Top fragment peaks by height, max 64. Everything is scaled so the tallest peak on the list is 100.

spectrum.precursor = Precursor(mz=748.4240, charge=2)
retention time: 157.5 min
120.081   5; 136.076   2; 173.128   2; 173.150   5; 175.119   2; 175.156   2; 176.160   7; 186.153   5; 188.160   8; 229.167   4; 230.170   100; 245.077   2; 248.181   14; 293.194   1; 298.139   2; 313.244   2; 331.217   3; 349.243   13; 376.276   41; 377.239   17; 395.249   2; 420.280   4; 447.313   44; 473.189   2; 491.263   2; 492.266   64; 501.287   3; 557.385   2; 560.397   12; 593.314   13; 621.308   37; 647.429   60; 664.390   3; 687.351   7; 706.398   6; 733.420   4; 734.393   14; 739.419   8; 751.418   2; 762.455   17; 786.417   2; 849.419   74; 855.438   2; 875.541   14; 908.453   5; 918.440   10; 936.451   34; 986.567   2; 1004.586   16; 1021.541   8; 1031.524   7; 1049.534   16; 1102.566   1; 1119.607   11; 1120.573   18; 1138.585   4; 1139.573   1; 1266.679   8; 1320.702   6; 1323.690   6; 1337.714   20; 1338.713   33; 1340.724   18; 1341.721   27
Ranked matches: {"[TMT6plex]-FDELDSIAK[TMT6plex]": 0.99}
Modifications: a TMT 6/10/11-plex tag on the N-terminus and a TMT 6/10/11-plex tag on K9
Molecular formula: C62[13C]8H112N12[15N]2O21
Mass error: -0.1 ppm
Share of listed intensity explained: 76%
Bonds covered: 8 of 8
Protein: Transitional endoplasmic reticulum ATPase (VCP, P55072)
Protein's organism: Homo sapiens
Measured neutral mass: 1494.833 Da
Cleavage: one end was not made by the enzyme
Order not shown by the fragments: none
Ions assigned: imm(F) at 120.081, intact tag at 230.170, int DE at 245.077, a1 at 349.243, y1 at 376.276, b1 at 377.239, y2 at 447.313, int DELD at 473.189, b2 at 492.266, y3 at 560.397, a3 at 593.314, b3 at 621.308, y4 at 647.429, a4 at 706.398, b4 at 734.393, p-H2O²⁺ at 739.419, y5 at 762.455, b5 at 849.419, y6 at 875.541, a6 at 908.453, b6-H2O at 918.440, b6 at 936.451, y7-H2O at 986.567, y7 at 1004.586, a7 at 1021.541, b7-H2O at 1031.524, b7 at 1049.534, b8-H2O at 1102.566, y8 at 1119.607, b8 at 1120.573

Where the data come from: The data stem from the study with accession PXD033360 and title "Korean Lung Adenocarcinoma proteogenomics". The sample was sourced from Homo sapiens. Experimental condition: material: lung tissue; clinical group: never-smoker lung adenocarcinoma without EGFR or ALK alteration; extract: tryptic peptides, high-pH reversed-phase fraction, global proteome; fraction: 13. Digestion enzyme: trypsin. Instrument = Q Exactive; fragmentation = HCD.